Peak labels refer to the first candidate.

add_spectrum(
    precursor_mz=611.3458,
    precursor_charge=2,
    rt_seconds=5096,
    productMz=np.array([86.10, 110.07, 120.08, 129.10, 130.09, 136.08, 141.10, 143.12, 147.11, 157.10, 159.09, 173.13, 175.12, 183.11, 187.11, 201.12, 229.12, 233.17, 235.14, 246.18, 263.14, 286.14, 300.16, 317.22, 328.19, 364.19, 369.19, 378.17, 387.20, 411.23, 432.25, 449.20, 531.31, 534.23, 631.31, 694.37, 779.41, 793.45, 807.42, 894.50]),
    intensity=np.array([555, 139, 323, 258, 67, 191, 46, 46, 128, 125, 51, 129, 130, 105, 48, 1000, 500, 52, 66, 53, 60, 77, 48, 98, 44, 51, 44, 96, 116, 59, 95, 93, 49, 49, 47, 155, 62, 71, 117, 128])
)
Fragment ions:
147.11 y1 +K
246.18 y2 +V
317.22 y3 +A
432.25 y4 +D
531.31 y5 +V
694.37 y6 +Y
793.45 y7 +V
894.50 y8 +T
229.12 b2 +DL
328.19 b3 +V
129.10 y1-H2O
130.09 y1-NH3
411.23 b4-H2O
201.12 a2
235.14 int(VY-CO)
263.14 int(VY)
286.14 int(VDA)
364.19 int(TVY)
378.17 int(YVD)
449.20 int(YVDA)
86.10 imm. L/I
136.08 imm. Y
Putative IDs: {"DLVTVYVDAVK": "99%"}
Modified residues: none
Calculated monoisotopic mass: 1220.6653 Da
Matched intensity: 70%
Bonds covered: 9 of 10
Taxon: Felis catus
Order taken from the database: D1-L2

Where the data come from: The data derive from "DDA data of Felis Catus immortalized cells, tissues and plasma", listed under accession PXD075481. The sample analysed here came from Felis catus. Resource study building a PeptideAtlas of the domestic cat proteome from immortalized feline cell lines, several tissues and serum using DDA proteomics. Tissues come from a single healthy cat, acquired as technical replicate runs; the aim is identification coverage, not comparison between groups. Experimental condition: material: brain tissue; health: healthy. Enzyme: trypsin. How were the spectra acquired? On Q Exactive HF, using HCD.